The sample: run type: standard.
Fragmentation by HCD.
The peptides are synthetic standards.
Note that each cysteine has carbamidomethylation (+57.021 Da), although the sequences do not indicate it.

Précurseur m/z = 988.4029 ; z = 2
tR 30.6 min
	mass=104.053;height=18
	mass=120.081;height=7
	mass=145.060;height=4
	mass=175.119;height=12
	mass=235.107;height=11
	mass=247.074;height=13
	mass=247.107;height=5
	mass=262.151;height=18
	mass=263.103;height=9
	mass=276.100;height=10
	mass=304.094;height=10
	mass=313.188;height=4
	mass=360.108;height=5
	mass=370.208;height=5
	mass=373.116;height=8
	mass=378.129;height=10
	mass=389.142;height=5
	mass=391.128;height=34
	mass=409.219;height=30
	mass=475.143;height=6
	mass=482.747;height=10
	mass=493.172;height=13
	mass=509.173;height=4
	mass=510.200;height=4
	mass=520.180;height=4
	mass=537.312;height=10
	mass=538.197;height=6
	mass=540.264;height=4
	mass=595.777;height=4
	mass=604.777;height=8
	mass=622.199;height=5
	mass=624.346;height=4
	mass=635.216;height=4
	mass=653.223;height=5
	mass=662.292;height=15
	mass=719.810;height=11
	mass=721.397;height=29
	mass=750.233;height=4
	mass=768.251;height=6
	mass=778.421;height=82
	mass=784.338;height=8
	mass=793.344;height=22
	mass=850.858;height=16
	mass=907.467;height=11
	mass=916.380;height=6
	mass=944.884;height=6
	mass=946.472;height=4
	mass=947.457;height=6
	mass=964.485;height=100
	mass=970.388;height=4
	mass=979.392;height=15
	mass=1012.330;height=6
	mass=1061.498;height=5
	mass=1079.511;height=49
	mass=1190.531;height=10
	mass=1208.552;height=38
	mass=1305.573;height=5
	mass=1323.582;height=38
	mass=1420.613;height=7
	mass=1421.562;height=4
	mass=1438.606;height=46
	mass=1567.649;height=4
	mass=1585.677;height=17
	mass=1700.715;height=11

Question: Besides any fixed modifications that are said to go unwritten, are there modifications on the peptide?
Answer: None.

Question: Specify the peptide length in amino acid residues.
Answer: It has 18 residues.

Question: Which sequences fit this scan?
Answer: SGMDFDDEDGEGPSKFSR
Match confidence: 99%

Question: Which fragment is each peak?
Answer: 175.119 [y1], 262.151 [y2], 409.219 [y3], 537.312 [y4], 624.346 [y5], 721.397 [y6], 778.421 [y7], 907.467 [y8], 964.485 [y9], 482.747 [y9++], 1079.511 [y10], 540.264 [y10++], 1208.552 [y11], 604.777 [y11++], 1323.582 [y12], 662.292 [y12++], 1438.606 [y13], 719.810 [y13++], 1585.677 [y14], 793.344 [y14++], 1700.715 [y15], 850.858 [y15++], 916.380 [y16++], 944.884 [y17++], 145.060 [b2], 276.100 [b3], 391.128 [b4], 538.197 [b5], 653.223 [b6], 768.251 [b7], 1012.330 [b9], 946.472 [y9-H2O], 947.457 [y9-NH3], 1061.498 [y10-H2O], 1190.531 [y11-H2O], 595.777 [y11-H2O++], 1305.573 [y12-H2O], 1420.613 [y13-H2O], 1567.649 [y14-H2O], 784.338 [y14-H2O++], 373.116 [b4-H2O], 520.180 [b5-H2O], 635.216 [b6-H2O], 750.233 [b7-H2O], 510.200 [a5], 979.392 [precursor-H2O++], 235.107 [internal FS], 247.074 [internal MD], 263.103 [internal DF], 304.094 [internal GMD], 313.188 [internal PSK], 370.208 [internal GPSK], 378.129 [internal DFD], 509.173 [internal MDFD], 104.053 [immonium M], 120.081 [immonium F]

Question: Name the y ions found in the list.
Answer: y1, y2, y3, y4, y5, y6, y7, y8, y9, y10, y11, y12, y13, y14, y15, y16 and y17.

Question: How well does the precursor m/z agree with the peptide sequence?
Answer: The calculated m/z is 988.4024, so the error is +0.6 ppm.